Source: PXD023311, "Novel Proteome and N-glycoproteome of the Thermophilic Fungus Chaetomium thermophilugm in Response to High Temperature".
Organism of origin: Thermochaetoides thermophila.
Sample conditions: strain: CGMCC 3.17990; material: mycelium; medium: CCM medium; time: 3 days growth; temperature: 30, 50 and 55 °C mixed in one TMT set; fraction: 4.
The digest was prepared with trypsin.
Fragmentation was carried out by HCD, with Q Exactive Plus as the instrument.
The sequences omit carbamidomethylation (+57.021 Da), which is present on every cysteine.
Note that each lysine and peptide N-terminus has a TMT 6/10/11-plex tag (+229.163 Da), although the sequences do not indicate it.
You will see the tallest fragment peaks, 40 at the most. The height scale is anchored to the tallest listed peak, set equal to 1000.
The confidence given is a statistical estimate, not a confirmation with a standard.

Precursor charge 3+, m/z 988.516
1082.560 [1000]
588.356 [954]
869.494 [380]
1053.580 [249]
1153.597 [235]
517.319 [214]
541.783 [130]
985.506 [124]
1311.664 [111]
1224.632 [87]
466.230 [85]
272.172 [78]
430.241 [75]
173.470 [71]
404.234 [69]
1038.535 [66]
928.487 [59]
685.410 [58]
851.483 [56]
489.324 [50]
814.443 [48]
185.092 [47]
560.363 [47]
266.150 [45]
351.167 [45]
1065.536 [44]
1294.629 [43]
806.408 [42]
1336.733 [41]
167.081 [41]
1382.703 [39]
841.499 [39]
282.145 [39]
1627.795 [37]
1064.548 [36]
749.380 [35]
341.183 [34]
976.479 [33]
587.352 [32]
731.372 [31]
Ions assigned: 167.081 (internal PS-H2O), 185.092 (internal PS), 266.150 (internal APP), 272.172 (y2), 282.145 (internal PPS), 341.183 (internal PSVG), 404.234 (b2), 430.241 (y4), 466.230 (internal PPSPS), 489.324 (a3), 517.319 (b3), 541.783 (y12(2+)), 560.363 (a4), 588.356 (b4), 685.410 (b5), 814.443 (y8), 841.499 (a7), 851.483 (b7-H2O), 869.494 (b7), 928.487 (y10), 985.506 (y11), 1053.580 (b9), 1064.548 (y12-H2O), 1065.536 (y12-NH3), 1082.560 (y12), 1153.597 (y13), 1224.632 (y14), 1294.629 (y15-NH3), 1311.664 (y15), 1336.733 (b12), 1382.703 (y16), 1627.795 (y19)
Peptide matches: {"SSLAPPSPSPSVGSTASAAPGGGPTSVGTPR": "99%"}
Mods: only the fixed ones; Calculated mass: 2962.5199 Da; Share of listed intensity explained: 93%; Bond coverage: 17 of 30; Protein: Putative transcription initiation factor (CTHT_0041450, G0SA94)